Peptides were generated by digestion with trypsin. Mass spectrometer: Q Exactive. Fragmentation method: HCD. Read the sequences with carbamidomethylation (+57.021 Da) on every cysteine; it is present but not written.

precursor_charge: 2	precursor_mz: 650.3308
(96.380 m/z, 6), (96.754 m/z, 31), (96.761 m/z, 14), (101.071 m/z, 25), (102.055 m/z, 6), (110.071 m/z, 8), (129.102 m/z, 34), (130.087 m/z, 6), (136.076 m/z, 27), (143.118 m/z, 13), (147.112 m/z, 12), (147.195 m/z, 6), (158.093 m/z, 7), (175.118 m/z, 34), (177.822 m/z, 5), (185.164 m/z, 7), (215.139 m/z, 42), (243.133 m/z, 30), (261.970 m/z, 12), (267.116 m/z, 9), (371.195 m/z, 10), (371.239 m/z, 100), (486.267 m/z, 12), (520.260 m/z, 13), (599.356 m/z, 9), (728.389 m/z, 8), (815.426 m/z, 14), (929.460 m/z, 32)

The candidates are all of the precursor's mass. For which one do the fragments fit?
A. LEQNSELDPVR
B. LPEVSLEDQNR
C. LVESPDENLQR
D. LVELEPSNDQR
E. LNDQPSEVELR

Chosen: A (LEQNSELDPVR).

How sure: high, 99%
Peak annotations: 101.071 imm(Q), 102.055 imm(E), 158.093 y1-NH3, 175.118 y1, 215.139 a2, 243.133 b2, 371.195 b3, 371.239 y3, 486.267 y4, 520.260 y9-H2O++, 599.356 y5, 728.389 y6, 815.426 y7, 929.460 y8